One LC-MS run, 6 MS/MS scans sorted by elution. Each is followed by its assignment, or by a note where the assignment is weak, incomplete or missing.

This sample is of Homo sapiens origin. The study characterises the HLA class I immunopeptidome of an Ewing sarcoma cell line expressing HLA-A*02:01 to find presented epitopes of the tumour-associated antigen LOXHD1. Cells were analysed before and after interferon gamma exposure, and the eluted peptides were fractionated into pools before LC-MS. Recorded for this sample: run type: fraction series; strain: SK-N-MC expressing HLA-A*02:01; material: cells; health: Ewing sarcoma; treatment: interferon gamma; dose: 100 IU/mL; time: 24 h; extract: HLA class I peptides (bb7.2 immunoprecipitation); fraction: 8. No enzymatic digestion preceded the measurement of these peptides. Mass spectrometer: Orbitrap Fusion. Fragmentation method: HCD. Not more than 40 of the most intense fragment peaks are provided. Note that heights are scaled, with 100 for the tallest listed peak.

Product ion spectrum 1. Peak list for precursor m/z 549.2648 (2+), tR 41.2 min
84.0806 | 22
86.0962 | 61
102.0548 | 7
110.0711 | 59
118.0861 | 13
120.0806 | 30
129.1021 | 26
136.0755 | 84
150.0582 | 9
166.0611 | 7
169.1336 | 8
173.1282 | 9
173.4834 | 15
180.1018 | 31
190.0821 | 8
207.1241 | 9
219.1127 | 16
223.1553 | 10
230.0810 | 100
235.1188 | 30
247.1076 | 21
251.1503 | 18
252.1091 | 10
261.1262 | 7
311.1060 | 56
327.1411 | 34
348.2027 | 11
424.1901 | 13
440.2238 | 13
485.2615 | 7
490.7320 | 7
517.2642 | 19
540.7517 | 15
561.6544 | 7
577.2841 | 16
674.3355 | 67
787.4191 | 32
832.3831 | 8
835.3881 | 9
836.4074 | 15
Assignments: 86.10 is imm L/I, 110.07 is imm H, 136.08 is imm Y, 190.08 is y2, 207.12 is internal PH-CO, 223.16 is internal HL-CO, 235.12 is internal PH, 247.11 is b2-CH4SO, 251.15 is internal HL, 252.11 is internal HN, 261.13 is internal M[Oxidation]L, 311.11 is b2, 327.14 is y3, 348.20 is internal LPH, 424.19 is b3, 440.22 is y4, 485.26 is internal PHLH, 517.26 is parent-CH4SO++, 540.75 is parent-NH3++, 577.28 is y5, 674.34 is y6, 787.42 is y7
Sequences that fit:
1. YM[Oxidation]LPHLHNG [confident]
PTMs: oxidation on M2 | Share of listed intensity explained: 64% | Stretches of unproven order: Y1-M2, N8-G9

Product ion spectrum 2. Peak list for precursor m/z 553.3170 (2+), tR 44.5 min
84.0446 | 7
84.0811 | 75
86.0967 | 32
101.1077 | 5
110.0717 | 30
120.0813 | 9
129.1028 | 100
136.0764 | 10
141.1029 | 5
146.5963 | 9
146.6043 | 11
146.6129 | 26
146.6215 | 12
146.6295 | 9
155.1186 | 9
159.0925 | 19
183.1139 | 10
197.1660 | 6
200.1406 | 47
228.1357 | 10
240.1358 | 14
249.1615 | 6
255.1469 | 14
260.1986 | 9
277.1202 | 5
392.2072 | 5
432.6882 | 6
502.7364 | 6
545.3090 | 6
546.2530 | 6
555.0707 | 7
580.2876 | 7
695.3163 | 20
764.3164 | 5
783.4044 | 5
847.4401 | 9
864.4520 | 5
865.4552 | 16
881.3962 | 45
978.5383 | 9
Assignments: 84.04 is imm E-H2O, 84.08 is imm K-NH3, 86.10 is imm L/I, 101.11 is a1, 120.08 is imm F, 260.20 is y2, 864.45 is y7
Sequences that fit:
1. KLFEAQEKL [leaning]
2. KLEAEM[Oxidation]KKL [doubtful]

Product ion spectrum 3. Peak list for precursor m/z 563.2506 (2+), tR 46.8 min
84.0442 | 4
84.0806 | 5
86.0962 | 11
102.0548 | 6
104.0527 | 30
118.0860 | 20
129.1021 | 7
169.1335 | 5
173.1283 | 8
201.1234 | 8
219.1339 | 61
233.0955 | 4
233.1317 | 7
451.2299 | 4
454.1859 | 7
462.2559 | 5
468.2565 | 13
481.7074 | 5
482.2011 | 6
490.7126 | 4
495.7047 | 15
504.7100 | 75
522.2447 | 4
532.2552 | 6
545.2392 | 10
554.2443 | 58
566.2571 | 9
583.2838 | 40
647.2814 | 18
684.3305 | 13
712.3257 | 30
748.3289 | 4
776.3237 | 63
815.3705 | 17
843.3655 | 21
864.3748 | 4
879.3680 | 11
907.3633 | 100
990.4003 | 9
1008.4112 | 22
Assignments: 84.04 is imm E-H2O, 86.10 is imm L/I, 102.05 is imm E, 104.05 is imm M, 118.09 is y1, 201.12 is y2-H2O, 219.13 is y2, 233.10 is internal MT, 454.19 is b7++, 468.26 is b4-CH4SO, 495.70 is b8-H2O++, 504.71 is b8++, 532.26 is b4, 554.24 is parent-H2O++, 583.28 is b5-CH4SO, 647.28 is b5, 712.33 is b6-CH4SO, 748.33 is a6, 776.32 is b6, 843.37 is b7-CH4SO, 879.37 is a7, 907.36 is b7, 990.40 is b8-H2O, 1008.41 is b8
Sequences that fit:
1. RM[Oxidation]LDDEMTV [confident]
PTMs: oxidation on M2 | Share of listed intensity explained: 85% | Stretches of unproven order: R1-D4

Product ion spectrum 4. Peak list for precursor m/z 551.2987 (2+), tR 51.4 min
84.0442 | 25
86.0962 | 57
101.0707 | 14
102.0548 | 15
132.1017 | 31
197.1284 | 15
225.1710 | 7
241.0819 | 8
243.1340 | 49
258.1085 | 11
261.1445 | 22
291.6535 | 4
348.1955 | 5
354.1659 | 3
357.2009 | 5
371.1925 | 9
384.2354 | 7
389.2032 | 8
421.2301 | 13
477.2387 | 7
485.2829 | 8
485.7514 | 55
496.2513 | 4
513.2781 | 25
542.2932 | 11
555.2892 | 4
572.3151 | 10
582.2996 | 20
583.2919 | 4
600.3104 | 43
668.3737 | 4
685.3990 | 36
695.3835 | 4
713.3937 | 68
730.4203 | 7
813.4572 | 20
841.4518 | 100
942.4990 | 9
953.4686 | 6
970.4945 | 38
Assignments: 84.04 is imm E-H2O, 86.10 is imm L/I, 101.07 is imm Q, 102.05 is imm E, 132.10 is y1, 243.13 is y2-H2O, 258.11 is internal QE, 261.14 is y2, 291.65 is b5-H2O++, 348.20 is b6-H2O++, 357.20 is b6++, 371.19 is y3-H2O, 384.24 is b3, 389.20 is y3, 421.23 is b7++, 477.24 is b8-NH3++, 485.28 is a4, 485.75 is b8++, 496.25 is b4-NH3, 513.28 is b4, 542.29 is parent-H2O++, 572.32 is a5, 582.30 is b5-H2O, 600.31 is b5, 685.40 is a6, 695.38 is b6-H2O, 713.39 is b6, 813.46 is a7, 841.45 is b7, 942.50 is a8, 953.47 is b8-NH3, 970.49 is b8
Sequences that fit:
1. RINESLQEL [confident]
PTMs: none | Share of listed intensity explained: 93% | Stretches of unproven order: R1-N3

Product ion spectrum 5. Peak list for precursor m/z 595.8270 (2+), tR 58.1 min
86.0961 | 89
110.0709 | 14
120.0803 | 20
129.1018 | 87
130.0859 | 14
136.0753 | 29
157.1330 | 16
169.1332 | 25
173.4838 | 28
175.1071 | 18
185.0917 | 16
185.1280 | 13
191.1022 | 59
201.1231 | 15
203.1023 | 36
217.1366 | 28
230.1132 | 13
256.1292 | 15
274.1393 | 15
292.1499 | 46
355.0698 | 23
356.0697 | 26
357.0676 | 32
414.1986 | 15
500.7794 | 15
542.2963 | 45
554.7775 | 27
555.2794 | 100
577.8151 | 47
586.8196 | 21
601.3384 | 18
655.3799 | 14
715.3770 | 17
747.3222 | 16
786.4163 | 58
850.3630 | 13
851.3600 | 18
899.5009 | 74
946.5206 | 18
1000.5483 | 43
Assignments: 86.10 is imm L/I, 157.13 is internal AI-CO, 175.11 is internal TT-CO, 185.09 is internal TT-H2O, 185.13 is internal AI, 191.10 is y2, 203.10 is internal TT, 217.14 is a2, 274.14 is y3-H2O, 292.15 is y3, 414.20 is internal DLNA, 500.78 is b9++, 542.30 is b10-H2O++, 586.82 is parent-H2O++, 601.34 is b5, 715.38 is b6, 786.42 is b7, 899.50 is b8, 946.52 is y9, 1000.55 is b9
Sequences that fit:
1. LMKDLNAITTA [confident]
PTMs: none | Share of listed intensity explained: 53% | Stretches of unproven order: L1-M2, K3-L5, T10-A11

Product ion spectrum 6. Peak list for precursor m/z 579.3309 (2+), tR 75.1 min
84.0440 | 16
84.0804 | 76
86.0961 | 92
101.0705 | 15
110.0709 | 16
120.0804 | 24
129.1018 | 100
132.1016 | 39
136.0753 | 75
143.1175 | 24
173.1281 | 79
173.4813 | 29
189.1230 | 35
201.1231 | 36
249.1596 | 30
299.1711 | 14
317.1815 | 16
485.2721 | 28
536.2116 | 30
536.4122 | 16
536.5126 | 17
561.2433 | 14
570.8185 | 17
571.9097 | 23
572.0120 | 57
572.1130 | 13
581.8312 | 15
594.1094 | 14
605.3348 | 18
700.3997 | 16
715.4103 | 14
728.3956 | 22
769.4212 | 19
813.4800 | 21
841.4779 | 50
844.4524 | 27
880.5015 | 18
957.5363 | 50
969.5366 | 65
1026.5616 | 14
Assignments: 84.04 is imm E-H2O, 86.10 is imm L/I, 101.07 is imm Q, 132.10 is y1, 173.13 is a2, 189.12 is y2, 201.12 is b2, 299.17 is y3-H2O, 317.18 is y3, 485.27 is b8++, 570.82 is parent-NH3++, 700.40 is a6, 715.41 is y6, 728.40 is b6, 813.48 is a7, 841.48 is b7, 844.45 is y7, 957.54 is y8, 969.54 is b8, 1026.56 is b9
Sequences that fit:
1. SLLEREIQGL [confident]
PTMs: none | Share of listed intensity explained: 51% | Stretches of unproven order: S1-L2, R5-E6